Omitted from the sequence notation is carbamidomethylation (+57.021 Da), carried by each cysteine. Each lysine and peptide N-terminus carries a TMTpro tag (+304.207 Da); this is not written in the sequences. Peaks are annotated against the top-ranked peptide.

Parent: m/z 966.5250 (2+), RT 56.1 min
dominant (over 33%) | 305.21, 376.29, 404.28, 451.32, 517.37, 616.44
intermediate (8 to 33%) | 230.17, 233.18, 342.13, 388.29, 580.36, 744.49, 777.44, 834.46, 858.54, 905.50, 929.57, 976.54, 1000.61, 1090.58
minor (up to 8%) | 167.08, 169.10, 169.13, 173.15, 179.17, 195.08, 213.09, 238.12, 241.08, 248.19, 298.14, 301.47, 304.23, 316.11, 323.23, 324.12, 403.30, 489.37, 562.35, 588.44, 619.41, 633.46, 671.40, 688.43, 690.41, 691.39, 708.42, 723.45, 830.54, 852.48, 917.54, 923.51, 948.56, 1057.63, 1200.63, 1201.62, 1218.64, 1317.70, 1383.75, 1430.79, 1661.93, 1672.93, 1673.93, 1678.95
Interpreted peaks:
  451.32 y1
  580.36 y2
  708.42 y3
  404.28 b1
  517.37 b2
  616.44 b3
  744.49 b4
  858.54 b5
  929.57 b6
  1000.61 b7
  1057.63 b8
  562.35 y2-H2O
  690.41 y3-H2O
  691.39 y3-NH3
  777.44 y4-H3PO4
  834.46 y5-H3PO4
  905.50 y6-H3PO4
  976.54 y7-H3PO4
  1090.58 y8-H3PO4
  1218.64 y9-H3PO4
  1317.70 y10-H3PO4
  1430.79 y11-H3PO4
  1383.75 b11-H3PO4
  376.29 a1
  489.37 a2
  588.44 a3
  830.54 a5
  917.54 precursor-H3PO4²⁺
  305.21 tag ion
First choice: VLVQNAAGS(ph)QEK (prob. 99%)
Mods: phosphorylation on S9 | Molecular formula: C68[13C]14H141N18[15N]4O28P | Calculated monoisotopic mass: 1931.0374 Da | Precursor error: -1.0 ppm | Cleavages seen: 11 of 11 | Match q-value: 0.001 | Organism: Mus musculus | Measured neutral mass: 1931.035 Da

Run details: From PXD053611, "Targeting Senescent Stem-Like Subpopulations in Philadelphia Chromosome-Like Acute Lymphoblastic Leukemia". Taxonomy: Mus musculus. The study looks for mechanisms of therapeutic escape in CRLF2-rearranged Ph-like acute lymphoblastic leukemia patient-derived xenografts treated in vivo with the JAK inhibitor ruxolitinib. Leukemia cells harvested at five treatment timepoints from two xenograft models were combined in one TMT16 phosphoproteomics pool. The pool was fractionated, and each run is one fraction. Protease: trypsin. The instrument was Q Exactive HF, and the fragmentation method was HCD.